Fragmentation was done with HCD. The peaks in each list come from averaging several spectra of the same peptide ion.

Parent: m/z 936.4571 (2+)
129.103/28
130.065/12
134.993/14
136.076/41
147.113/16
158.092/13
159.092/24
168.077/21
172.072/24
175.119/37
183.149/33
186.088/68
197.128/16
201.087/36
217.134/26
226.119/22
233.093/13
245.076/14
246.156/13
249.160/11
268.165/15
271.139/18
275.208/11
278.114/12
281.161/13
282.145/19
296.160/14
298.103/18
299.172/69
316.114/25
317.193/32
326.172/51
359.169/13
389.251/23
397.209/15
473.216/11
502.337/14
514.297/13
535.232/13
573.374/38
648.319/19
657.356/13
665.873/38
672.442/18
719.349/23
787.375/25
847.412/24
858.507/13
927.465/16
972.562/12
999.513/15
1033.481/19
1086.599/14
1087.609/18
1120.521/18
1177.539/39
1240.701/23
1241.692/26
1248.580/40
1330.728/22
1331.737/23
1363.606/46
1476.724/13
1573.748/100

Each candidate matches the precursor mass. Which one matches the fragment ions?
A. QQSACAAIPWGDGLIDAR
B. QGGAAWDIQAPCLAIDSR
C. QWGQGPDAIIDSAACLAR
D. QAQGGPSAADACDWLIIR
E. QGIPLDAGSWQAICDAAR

E = QGIPLDAGSWQAICDAAR. Per candidate, the matched b and y ions number 2 for A, 3 for B, 2 for C, 1 for D and 16 for E.

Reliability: 0.99
Fragment ions: a2 158.092 | imm(W) 159.092 | b2-H2O 168.077 | y1 175.119 | b2 186.088 | y2 246.156 | internal-GIP 268.165 | b3-H2O 281.161 | b3-NH3 282.145 | b3 299.172 | y3 317.193 | internal-PLD 326.172 | internal-PLDA 397.209 | internal-SWQA 473.216 | y5 535.232 | y6 648.319 | y7 719.349 | y15²⁺ 787.375 | y8 847.412 | y9 1033.481 | y10 1120.521 | y11 1177.539 | y12 1248.580 | y13 1363.606 | y15 1573.748